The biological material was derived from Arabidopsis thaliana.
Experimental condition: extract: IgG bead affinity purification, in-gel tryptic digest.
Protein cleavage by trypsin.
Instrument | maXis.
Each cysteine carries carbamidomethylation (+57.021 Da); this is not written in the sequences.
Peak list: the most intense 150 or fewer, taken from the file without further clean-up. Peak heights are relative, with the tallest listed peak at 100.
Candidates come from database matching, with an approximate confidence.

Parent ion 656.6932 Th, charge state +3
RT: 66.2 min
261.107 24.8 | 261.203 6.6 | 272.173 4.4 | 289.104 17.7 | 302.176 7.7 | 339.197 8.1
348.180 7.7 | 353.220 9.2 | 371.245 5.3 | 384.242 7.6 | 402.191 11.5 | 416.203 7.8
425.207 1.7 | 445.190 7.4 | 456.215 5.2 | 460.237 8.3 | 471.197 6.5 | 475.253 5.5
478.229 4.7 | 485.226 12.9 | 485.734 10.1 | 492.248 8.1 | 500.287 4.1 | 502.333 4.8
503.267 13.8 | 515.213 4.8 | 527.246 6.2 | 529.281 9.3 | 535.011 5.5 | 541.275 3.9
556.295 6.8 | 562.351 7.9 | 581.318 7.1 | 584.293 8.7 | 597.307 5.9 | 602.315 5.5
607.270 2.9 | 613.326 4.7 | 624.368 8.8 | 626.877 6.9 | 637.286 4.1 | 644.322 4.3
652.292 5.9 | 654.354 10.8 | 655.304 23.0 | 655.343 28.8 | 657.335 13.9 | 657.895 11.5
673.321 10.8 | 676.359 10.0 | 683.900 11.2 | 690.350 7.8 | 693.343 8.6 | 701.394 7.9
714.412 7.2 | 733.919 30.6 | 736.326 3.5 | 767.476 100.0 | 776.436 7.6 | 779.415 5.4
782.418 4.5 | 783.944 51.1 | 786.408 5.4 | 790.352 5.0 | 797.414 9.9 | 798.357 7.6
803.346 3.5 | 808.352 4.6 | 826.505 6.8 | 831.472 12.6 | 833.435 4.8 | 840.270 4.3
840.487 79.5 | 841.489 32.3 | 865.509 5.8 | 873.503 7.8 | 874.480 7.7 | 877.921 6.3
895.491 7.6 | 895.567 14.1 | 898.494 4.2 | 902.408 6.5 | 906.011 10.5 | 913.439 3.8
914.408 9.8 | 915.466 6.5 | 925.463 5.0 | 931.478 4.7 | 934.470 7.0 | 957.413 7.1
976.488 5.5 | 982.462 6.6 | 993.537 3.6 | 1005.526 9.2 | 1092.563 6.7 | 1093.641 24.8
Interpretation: (+26)-MMLTVDENLKPLSVPVR, speculative, 35%
Measured neutral mass: 1967.058 Da
Fragment assignments:
261.107: a(2)+
289.104: b(2)+
371.245: y(3)+
384.242: y(7)++
402.191: b(3)+
445.190: int(TVDE)
485.226: b(4)-H2O+
584.293: b(5)-H2O+
602.315: b(5)+
683.900: y(12)++
767.476: y(7)+
783.944: y(14)++
831.472: y(15)-H2O++
840.487: y(15)++
895.567: y(8)+
906.011: y(16)++